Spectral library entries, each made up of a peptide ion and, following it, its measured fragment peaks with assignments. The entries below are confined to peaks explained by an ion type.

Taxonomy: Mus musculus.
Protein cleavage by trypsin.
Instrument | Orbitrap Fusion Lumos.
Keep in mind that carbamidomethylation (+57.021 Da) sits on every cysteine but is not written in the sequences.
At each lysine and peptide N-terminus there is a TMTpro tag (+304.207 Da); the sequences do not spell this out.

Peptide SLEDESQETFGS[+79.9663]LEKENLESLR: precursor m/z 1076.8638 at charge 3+
120.080 17 immonium F
175.119 51 y1
216.098 10 internal-SQ
245.076 19 internal-ED
258.108 11 internal-QE
288.203 10 y2
305.214 46 cleaved tag
364.252 10 a1
375.235 41 y3
392.246 40 b1
504.277 14 y4
505.330 35 b2
562.352 8 internal-EK
617.361 19 y5
634.373 49 b3
646.878 16 y8^2+
731.404 61 y6
749.399 100 b4
802.452 9 y11-98^2+
842.437 14 y7-18
860.445 29 y7
878.441 64 b5
947.464 13 b6-18
965.474 32 b6
1093.533 26 b7
1222.575 33 b8
1292.748 22 y8
1305.610 10 b9-18
1313.643 9 y20-98^2+
1323.616 18 b9
1421.794 8 y9
1534.878 19 y10
1603.902 8 y11-98
1660.916 39 y12-98
1807.985 21 y13-98
1909.035 19 y14-98
Confidence in the match: 99%

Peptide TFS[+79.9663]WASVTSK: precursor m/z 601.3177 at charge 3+
120.080 10 immonium F
159.091 27 immonium W
159.112 18 internal-SV-28
173.128 4 internal-VT-28
187.107 6 internal-SV
201.123 8 internal-VT
270.144 4 internal-SVT-18
288.155 4 internal-SVT
305.214 13 cleaved tag
406.262 19 b1
451.319 69 y1
520.341 5 y2-18
535.320 4 b2-18
538.351 100 y2
553.330 22 b2
621.389 9 y3-18
622.351 58 b3-98
639.399 93 y3
738.467 11 y4
807.486 4 y5-18
808.430 89 b4-98
825.499 17 y5
879.467 26 b5-98
966.499 16 b6-98
1046.465 22 b6-18
Confidence in the match: 99%

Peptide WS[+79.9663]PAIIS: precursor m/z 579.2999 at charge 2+
219.134 29 y2
305.214 11 cleaved tag
491.293 11 b1
560.315 100 b2-98
657.367 9 b3-98
658.292 13 b2
728.404 57 b4-98
798.386 17 a4
826.381 45 b4
841.488 23 b5-98
911.470 8 a5
939.464 8 b5
Confidence in the match: 99%

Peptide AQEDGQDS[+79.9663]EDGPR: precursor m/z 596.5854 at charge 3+
175.119 30 y1
186.087 6 internal-GQ
255.145 6 y2-17
272.172 14 y2
305.214 17 cleaved tag
312.166 5 y3-17
329.193 90 y3
348.256 18 a1
376.251 100 b1
444.220 27 y4
476.315 9 a2
504.310 73 b2
555.252 6 y5-18
573.262 12 y5
605.358 7 a3
616.326 10 b3-17
633.353 20 b3
642.284 22 y6-98
748.380 21 b4
757.311 77 y7-98
787.390 5 b5-18
805.401 11 b5
942.390 17 y9-98
1057.416 6 y10-98
Confidence in the match: 99%